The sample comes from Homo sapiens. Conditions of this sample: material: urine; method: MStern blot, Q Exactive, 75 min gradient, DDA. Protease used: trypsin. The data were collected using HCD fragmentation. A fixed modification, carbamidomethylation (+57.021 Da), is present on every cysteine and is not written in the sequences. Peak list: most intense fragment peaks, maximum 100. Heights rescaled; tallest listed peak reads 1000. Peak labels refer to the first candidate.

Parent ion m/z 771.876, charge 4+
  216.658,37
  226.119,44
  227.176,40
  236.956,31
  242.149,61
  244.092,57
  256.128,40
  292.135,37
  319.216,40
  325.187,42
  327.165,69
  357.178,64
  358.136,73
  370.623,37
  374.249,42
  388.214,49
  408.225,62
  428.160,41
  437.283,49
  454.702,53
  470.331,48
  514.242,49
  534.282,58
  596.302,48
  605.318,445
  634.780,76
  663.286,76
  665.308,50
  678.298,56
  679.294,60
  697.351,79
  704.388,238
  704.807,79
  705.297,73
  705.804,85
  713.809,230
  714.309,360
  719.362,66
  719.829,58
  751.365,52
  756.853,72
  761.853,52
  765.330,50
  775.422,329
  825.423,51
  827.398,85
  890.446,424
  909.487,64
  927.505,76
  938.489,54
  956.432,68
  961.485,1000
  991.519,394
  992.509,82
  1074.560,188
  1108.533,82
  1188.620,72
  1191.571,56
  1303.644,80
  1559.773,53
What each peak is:
374.249	y3+ +AKR
534.282	y4+ +C
605.318	y5+ +A
704.388	y6+ +V
775.422	y7+ +A
388.214	y7++
890.446	y8+ +D
961.485	y9+ +A
1074.560	y10+ +I
1188.620	y11+ +N
1303.644	y12+ +D
256.128	b3+ +TPG
327.165	b4+ +A
454.702	b9++
1108.533	b11+ +LS
634.780	b12++ +C
678.298	b13++ +S
713.809	b14++ +A
408.225	b5-H2O+
704.807	b14-H2O++
705.297	b14-NH3++
761.853	b15-NH3++
226.119	PGA internal
227.176	LL internal
242.149	LQ internal
244.092	QD internal
325.187	PGAV internal
357.178	LQD internal
358.136	QDN internal
705.804	b14-NH3++ iso1
714.309	b14++ iso1
Proposed peptide: TPGAVNACHLSCSALLQDNIADAVACAKR selected as M+1, good
Mods: only the fixed ones
Formula: C126H211N41O43S3
Calculated monoisotopic mass: 3082.4747 Da
Bonds covered: 17 of 28
From protein: Lysozyme C (LYZ, P61626)
Protein positions: 88-116
Taxon: Homo sapiens
Measured neutral mass: 3083.475 Da (M+1 peak)
Stretches of unproven order: T1-G3, V5-H9, L10-S11, L15-Q17, A27-R29